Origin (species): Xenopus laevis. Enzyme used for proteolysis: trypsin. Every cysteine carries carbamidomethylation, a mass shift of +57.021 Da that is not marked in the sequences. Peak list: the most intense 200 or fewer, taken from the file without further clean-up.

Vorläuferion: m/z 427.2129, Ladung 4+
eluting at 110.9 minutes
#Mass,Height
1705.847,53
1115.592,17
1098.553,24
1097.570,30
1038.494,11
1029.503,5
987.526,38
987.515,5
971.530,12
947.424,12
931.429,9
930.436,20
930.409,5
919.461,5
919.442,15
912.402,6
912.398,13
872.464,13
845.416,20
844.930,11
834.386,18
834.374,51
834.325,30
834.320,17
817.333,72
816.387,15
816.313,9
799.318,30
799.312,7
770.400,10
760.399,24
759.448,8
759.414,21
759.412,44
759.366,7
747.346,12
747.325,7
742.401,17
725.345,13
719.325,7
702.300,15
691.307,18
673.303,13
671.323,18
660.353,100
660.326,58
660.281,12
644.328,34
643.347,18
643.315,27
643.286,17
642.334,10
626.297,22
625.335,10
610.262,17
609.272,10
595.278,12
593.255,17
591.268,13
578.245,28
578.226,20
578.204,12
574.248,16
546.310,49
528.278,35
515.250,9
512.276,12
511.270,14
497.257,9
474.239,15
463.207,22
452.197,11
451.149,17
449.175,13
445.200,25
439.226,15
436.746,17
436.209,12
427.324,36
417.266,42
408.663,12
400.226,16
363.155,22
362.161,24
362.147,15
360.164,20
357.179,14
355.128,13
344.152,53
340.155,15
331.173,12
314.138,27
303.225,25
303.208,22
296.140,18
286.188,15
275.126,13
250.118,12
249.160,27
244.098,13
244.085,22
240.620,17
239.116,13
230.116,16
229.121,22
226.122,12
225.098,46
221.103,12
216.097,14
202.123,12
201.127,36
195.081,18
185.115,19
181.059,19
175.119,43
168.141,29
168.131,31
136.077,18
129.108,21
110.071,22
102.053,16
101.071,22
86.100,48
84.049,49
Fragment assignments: 175.12 (y1 +R) | 303.21 (y2 +K) | 417.27 (y3 +N) | 546.31 (y4 +E) | 660.35 (y5 +N) | 759.41 (y6 +V) | 872.46 (y7 +L) | 436.75 (y7(2+)) | 987.53 (y8 +D) | 1115.59 (y9 +Q) | 225.10 (b2 +SH) | 362.16 (b3 +H) | 463.21 (b4 +T) | 591.27 (b5 +Q) | 296.14 (b5(2+)) | 719.33 (b6 +Q) | 360.16 (b6(2+)) | 834.33 (b7 +D) | 947.42 (b8 +L) | 474.24 (b8(2+)) | 702.30 (b12(2+)) | 286.19 (y2-NH3) | 400.23 (y3-NH3) | 528.28 (y4-H2O) | 642.33 (y5-H2O) | 643.32 (y5-NH3) | 742.40 (y6-NH3) | 1097.57 (y9-H2O) | 1098.55 (y9-NH3) | 344.15 (b3-H2O) | 445.20 (b4-H2O) | 574.25 (b5-NH3) | 816.31 (b7-H2O) | 817.33 (b7-NH3) | 408.66 (b7-H2O(2+)) | 930.44 (b8-NH3) | 1029.50 (b9-NH3) | 515.25 (b9-NH3(2+)) | 919.44 (a8) | 1705.85 (precursor) | 201.13 (DL-CO internal) | 202.12 (TQ-CO internal) | 216.10 (QD-CO internal) | 221.10 (HT-H2O internal) | 229.12 (DL internal) | 230.12 (TQ internal) | 239.12 (HT internal) | 244.10 (QD internal) | 275.13 (HH internal) | 357.18 (QDL internal) | 86.10 (immonium L/I) | 101.07 (immonium Q) | 102.05 (immonium E) | 110.07 (immonium H) | 931.43 (b8-NH3 M+1)
Possible sequences: {"SHHTQQDLVNENKR": "90%"}
Calculated mass: 1704.8292 Da
Mass error: -3.9 ppm
Intensity explained: 52%
Backbone bonds with an ion: 12 of 13